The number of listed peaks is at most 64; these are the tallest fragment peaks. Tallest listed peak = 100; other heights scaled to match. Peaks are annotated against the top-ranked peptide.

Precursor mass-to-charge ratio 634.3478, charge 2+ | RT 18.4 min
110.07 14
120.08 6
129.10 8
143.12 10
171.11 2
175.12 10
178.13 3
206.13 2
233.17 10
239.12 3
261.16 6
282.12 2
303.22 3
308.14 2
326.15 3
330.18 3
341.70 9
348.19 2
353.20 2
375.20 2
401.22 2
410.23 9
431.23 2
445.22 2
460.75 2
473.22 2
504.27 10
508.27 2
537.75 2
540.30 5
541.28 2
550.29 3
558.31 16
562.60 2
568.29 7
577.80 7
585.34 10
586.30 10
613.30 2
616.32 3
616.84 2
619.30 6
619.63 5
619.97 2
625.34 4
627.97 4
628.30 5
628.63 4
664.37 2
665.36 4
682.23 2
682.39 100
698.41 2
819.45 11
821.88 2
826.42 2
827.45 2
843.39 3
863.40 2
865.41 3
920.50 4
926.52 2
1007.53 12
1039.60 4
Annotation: 682.39 [y6]; 558.31 [a5]; 110.07 [H immonium]; 1007.53 [y9]; 819.45 [y7]; 175.12 [y1]; 233.17 [a2]; 585.34 [y5]; 586.30 [b5]; 504.27 [y9^2]; 410.23 [y7^2]; 341.70 [y6^2]; 577.80 [y10^2]; 568.29 [b5-H2O]; 261.16 [b2]; 120.08 [F immonium]; 920.50 [y8]; 665.36 [y6-NH3]; 625.34 [prec-H2O^2]; 326.15 [internal STH]; 239.12 [internal TH]; 330.18 [b3-H2O]; 431.23 [b4-H2O]; 473.22 [internal FSTH]; 401.22 [y7-H2O^2]; 308.14 [internal STH-H2O]; 348.19 [b3]; 460.75 [y8^2]; 375.20 [y3]
Candidates, best first:
* LFSTHPPIAER: 0.99
Modifications: none
Molecular formula: C58H90N16O16
Share of listed intensity explained: 73%
Bond coverage: 8 of 10
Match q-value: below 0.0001
Precursor neutral mass: 1266.681 Da
Stretches of unproven order: P7-I8, A9-E10

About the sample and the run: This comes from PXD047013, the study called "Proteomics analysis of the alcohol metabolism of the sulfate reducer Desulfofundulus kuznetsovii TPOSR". Sample from Desulfofundulus sp. TPOSR. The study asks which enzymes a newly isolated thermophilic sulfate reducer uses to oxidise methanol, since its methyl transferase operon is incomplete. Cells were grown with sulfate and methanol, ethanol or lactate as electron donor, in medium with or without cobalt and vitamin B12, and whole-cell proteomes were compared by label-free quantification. Sample details: strain: TPOSR (DSM 110707); genome: GCF_011393055.1; material: cells; treatment: lactate (20 mM) as electron donor; time: mid-exponential phase. Digestion was done with trypsin. Instrument and fragmentation method: Orbitrap Exploris 480, HCD.